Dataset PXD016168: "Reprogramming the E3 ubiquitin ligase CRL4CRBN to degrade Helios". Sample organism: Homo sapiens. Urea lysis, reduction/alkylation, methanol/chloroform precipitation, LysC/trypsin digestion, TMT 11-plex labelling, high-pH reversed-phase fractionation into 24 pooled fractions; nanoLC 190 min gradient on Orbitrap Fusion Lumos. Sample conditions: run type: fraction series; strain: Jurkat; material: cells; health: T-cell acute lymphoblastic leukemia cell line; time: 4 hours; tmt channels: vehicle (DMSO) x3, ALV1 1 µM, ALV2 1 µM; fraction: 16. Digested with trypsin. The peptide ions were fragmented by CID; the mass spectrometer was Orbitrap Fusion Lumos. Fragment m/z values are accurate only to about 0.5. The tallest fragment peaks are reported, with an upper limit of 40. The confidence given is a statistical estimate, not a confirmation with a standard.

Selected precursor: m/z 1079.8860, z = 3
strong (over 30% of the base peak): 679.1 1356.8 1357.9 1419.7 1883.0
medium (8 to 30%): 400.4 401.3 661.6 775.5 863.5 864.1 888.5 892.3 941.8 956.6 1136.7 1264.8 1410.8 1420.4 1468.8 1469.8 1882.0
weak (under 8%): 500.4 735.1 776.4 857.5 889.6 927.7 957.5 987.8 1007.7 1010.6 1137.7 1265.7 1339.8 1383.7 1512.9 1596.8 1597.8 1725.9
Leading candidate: (tmt)-VAPPNADLEQGFQEGVPNASVIM(ox)QVPER 99%
Elemental formula: C138[13C]4H226N37[15N]O46S | Theoretical neutral mass: 3236.6339 Da | Share of listed intensity explained: 88% | Source protein: Mitochondrial fission factor (MFF, Q9GZY8) | Protein positions: 55-82 | Observed mass: 3236.636 Da | Order not fixed by the main ion series: V1-A2, P3-L8, P17-V21, M23-Q24, P26-R28
Assignments:
400.4: b2
401.3: y3
500.4: y4
661.6: b11²⁺
679.1: y12²⁺
735.1: b12²⁺
775.5: y6
776.4: y6+i
863.5: b14²⁺
888.5: y7
889.6: y7+i
892.3: b15²⁺
941.8: b16²⁺
1007.7: b8
1136.7: b9
1137.7: b9+i
1264.8: b10
1339.8: y12-NH3
1356.8: y12
1357.9: y12+i
1419.7: y26²⁺ or b25²⁺
1468.8: b12
1469.8: b12+i
1512.9: y14
1596.8: b13
1597.8: b13+i
1725.9: b14
1882.0: b16
1883.0: b16+i